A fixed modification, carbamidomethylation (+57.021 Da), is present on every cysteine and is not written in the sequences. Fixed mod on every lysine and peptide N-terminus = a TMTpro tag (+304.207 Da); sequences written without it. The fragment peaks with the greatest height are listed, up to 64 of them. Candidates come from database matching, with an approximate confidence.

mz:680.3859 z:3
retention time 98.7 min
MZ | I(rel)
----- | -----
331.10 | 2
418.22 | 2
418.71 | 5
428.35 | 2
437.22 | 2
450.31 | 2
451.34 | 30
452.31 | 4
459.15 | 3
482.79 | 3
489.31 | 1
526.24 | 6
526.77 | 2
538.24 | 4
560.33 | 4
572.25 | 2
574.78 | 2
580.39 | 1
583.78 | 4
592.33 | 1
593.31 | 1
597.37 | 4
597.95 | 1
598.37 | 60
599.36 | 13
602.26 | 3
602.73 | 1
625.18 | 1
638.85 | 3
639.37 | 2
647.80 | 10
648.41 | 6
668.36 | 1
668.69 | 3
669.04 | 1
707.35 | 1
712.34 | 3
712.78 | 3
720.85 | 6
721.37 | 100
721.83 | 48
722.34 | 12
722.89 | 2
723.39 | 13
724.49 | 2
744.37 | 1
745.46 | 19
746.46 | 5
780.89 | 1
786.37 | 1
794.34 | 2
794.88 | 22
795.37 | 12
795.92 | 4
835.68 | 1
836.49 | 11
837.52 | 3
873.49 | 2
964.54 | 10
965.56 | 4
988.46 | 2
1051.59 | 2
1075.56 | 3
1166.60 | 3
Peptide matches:
1. IAAYIQSDQFFK [99%]
Formula: C84[13C]14H149N17[15N]4O25 | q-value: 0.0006 | Order taken from the database: none
Peaks accounted for: 451.34 (y1) | 598.37 (y2) | 745.46 (y3) | 873.49 (y4) | 1075.56 (y6) | 538.24 (y6^2+) | 602.26 (y7^2+) | 418.22 (b1) | 560.33 (b3) | 723.39 (b4) | 836.49 (b5) | 964.54 (b6) | 482.79 (b6^2+) | 1051.59 (b7) | 526.24 (b7^2+) | 1166.60 (b8) | 583.78 (b8^2+) | 647.80 (b9^2+) | 721.37 (b10^2+) | 794.88 (b11^2+) | 574.78 (b8-H2O^2+) | 638.85 (b9-H2O^2+) | 712.34 (b10-H2O^2+) | 452.31 (y1 isotope) | 599.36 (y2 isotope) | 724.49 (b4 isotope) | 746.46 (y3 isotope) | 837.52 (b5 isotope) | 965.56 (b6 isotope)

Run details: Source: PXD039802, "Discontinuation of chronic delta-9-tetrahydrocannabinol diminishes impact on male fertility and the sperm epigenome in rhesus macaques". The specimen is from Macaca mulatta. Sample details: run type: fraction series; material: seminal fluid; mixed conditions: pre-THC, moderate THC, heavy THC and post-discontinuation samples plus pooled reference. Proteins were digested with trypsin. These spectra were measured on Orbitrap Fusion. Expect fragment mass errors of up to 0.5 m/z.